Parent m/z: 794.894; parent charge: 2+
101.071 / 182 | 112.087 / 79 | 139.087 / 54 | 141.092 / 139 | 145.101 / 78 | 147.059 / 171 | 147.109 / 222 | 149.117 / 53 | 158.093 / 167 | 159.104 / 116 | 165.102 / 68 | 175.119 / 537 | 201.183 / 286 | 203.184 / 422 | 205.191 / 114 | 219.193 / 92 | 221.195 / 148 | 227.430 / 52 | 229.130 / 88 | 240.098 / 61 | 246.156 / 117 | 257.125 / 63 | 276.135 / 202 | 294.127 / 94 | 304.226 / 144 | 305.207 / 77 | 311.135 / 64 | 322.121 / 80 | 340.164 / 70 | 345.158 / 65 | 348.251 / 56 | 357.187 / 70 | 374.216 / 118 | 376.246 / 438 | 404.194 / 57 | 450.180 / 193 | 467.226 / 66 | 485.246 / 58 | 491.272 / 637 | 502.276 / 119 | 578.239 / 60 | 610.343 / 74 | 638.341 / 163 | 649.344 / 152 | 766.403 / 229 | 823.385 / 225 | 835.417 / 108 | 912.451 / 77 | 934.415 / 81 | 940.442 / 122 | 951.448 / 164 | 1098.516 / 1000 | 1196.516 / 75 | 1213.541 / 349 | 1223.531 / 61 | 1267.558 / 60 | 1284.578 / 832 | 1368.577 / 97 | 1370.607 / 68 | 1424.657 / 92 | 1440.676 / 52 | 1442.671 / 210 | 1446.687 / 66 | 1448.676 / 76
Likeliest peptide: [iTRAQ8plex]-ADFQC[Propionamide]FQQAR
Confidence: 0.90
Competing matches: -
Chemical formula: C62[13C]7H105N20[15N]O20S
Calculated mass: 1587.7771 Da
Cleavages seen: 9 of 9
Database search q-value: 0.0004
Order not fixed by the main ion series: none
Labelled peaks:
101.071 immonium Q
112.087 immonium R-NH3
158.093 y1-NH3
175.119 y1
229.130 y2-NH3
246.156 y2
257.125 internal QQ
276.135 internal FQ
294.127 internal C[Propionamide]F-CO
322.121 internal C[Propionamide]F
348.251 a1
357.187 y3-NH3
374.216 y3
376.246 b1
404.194 internal FQQ
450.180 internal FQC[Propionamide]
485.246 y4-NH3
491.272 b2
502.276 y4
578.239 internal QC[Propionamide]FQ
610.343 a3
638.341 b3
649.344 y5
766.403 b4
823.385 y6
912.451 a5
934.415 y7-NH3
940.442 b5
951.448 y7
1098.516 y8
1196.516 y9-NH3
1213.541 y9

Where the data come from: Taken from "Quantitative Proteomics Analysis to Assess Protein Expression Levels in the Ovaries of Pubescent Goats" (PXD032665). Sampled organism(s): Capra hircus. The digest was prepared with trypsin. These spectra were measured on Q Exactive HF.